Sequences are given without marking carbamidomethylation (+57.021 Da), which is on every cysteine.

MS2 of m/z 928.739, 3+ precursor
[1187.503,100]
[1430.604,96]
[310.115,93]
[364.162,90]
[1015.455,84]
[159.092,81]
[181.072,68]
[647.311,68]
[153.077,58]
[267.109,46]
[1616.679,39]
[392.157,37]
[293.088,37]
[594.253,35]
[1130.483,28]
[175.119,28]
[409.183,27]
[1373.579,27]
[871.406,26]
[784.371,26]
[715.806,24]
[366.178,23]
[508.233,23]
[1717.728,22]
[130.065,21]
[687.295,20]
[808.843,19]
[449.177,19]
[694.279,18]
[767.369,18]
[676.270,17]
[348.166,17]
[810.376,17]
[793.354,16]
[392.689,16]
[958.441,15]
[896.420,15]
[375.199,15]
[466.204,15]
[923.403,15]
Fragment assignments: 153.077 (a1), 159.092 (W immonium), 175.119 (y1), 181.072 (b1), 310.115 (b2), 375.199 (y3), 392.689 (y7++), 409.183 (b3), 466.204 (b4), 508.233 (y10++), 594.253 (y12++), 647.311 (y6), 687.295 (y13++), 715.806 (y14++), 784.371 (y7), 808.843 (y15++), 810.376 (b8), 871.406 (y8), 923.403 (y17++), 958.441 (y9), 1015.455 (y10), 1130.483 (y11), 1187.503 (y12), 1373.579 (y13), 1430.604 (y14), 1616.679 (y15), 1717.728 (y16)
Call: (+43.01)-HEVGSSAVEQTWGWGDGSSHGSQAER
Est. probability: 99%
PTMs: carbamylation on the N-terminus | Chemical formula: C115H166N38O44 | Monoisotopic mass: 2783.1920 Da | Intensity explained: 74% | Protein: Apolipoprotein B receptor (APOBR, Q0VD83) | Position in protein: 90-115 | Taxon: Homo sapiens | Neutral mass: 2783.195 Da

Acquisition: The biological material was derived from Homo sapiens. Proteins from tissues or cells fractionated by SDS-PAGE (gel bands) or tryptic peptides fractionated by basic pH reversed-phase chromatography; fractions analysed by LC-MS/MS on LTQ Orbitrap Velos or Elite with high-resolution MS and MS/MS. Recorded for this sample: clinical group: histologically normal; time: adult; material: monocytes; extract: basic reversed-phase peptide fractionation; method: basic reversed-phase fractionation, LTQ Orbitrap Elite; fraction: 18. The protease here was trypsin. Fragmented using HCD.